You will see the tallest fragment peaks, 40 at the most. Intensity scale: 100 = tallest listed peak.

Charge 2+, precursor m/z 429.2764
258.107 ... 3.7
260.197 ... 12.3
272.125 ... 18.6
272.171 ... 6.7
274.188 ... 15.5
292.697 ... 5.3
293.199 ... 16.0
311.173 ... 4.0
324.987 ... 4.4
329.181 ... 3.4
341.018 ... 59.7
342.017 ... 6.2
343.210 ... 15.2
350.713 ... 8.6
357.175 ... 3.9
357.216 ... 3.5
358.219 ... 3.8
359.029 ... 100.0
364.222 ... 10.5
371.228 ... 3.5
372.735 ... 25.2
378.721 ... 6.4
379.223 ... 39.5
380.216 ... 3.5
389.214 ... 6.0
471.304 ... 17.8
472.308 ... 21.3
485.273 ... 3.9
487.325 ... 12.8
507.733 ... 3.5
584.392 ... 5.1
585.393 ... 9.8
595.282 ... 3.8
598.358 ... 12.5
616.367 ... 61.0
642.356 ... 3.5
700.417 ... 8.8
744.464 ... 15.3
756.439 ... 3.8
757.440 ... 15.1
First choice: LKEGAVLK [high]
Calculated monoisotopic mass: 856.5382 Da
Precursor error: +0.1 ppm
Bond coverage: 4 of 7
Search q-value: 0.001
From protein: Small ribosomal subunit protein bS1 (rpsA, Q1D5U8)
Protein positions: 205-212
Protein's organism: Myxococcus xanthus
Termini: one end was not made by the enzyme
Residues whose order the peaks leave open: G4-V6, L7-K8
Peak annotations:
260.197: y2
487.325: y5
616.367: y6
744.464: y7
372.735: y7²⁺
371.228: b3
598.358: b6
364.222: y7-NH3²⁺
258.107: internal EGA
357.175: internal EGAV

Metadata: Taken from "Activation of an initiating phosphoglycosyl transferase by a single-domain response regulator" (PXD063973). The sample comes from Myxococcus xanthus DK 1622. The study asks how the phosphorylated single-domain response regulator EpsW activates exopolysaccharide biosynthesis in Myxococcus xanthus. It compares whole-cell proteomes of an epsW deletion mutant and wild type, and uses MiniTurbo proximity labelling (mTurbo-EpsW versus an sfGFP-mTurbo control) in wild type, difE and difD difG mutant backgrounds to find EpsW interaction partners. The sample: strain: DK1622 background; material: cells. Digestion of the proteins employed trypsin. Acquisition: HCD on Orbitrap Exploris 480.